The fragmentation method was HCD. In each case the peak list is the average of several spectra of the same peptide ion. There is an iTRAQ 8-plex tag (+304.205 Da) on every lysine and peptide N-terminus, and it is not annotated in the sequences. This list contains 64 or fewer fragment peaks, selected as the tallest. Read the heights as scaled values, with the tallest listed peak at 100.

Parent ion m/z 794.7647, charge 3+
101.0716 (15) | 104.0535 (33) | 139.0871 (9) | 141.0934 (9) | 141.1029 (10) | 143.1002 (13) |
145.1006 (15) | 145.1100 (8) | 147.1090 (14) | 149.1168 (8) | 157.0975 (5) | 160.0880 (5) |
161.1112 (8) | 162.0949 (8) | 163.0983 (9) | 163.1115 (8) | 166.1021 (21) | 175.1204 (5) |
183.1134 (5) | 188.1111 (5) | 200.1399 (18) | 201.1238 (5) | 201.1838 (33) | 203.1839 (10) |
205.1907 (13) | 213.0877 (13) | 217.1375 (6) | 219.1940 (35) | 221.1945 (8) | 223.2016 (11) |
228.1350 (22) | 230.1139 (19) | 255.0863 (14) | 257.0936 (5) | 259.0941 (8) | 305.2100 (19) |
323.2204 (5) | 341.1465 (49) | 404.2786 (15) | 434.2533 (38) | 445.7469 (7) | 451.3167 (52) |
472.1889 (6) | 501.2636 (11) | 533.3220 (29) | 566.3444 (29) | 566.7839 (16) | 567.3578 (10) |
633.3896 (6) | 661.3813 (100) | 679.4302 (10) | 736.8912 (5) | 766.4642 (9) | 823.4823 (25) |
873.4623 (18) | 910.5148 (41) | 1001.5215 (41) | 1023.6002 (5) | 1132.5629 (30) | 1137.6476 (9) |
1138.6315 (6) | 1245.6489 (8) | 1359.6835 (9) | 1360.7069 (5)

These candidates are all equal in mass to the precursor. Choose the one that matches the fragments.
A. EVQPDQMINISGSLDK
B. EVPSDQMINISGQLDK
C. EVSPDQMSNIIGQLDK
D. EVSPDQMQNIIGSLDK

The answer is A. Matched b and y ions stand at 16 for A, 5 for B, 5 for C and 7 for D.

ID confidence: secure
Ion assignments: 101.07 -> immonium Q, 104.05 -> immonium M, 183.11 -> internal IS-H2O, 200.14 -> internal VQ-CO, 201.12 -> internal IS, 213.09 -> internal PD, 228.14 -> internal VQ, 305.21 -> intact tag, 341.15 -> internal QPD, 434.25 -> b1, 451.32 -> y1, 472.19 -> internal PDQM, 533.32 -> b2, 566.34 -> y2, 567.36 -> y2 isotope, 633.39 -> a3, 661.38 -> b3, 679.43 -> y3, 766.46 -> y4, 823.48 -> y5, 873.46 -> b5, 910.51 -> y6, 1001.52 -> b6, 1023.60 -> y7, 1132.56 -> b7, 1137.65 -> y8, 1245.65 -> b8, 1359.68 -> b9, 1360.71 -> b9 isotope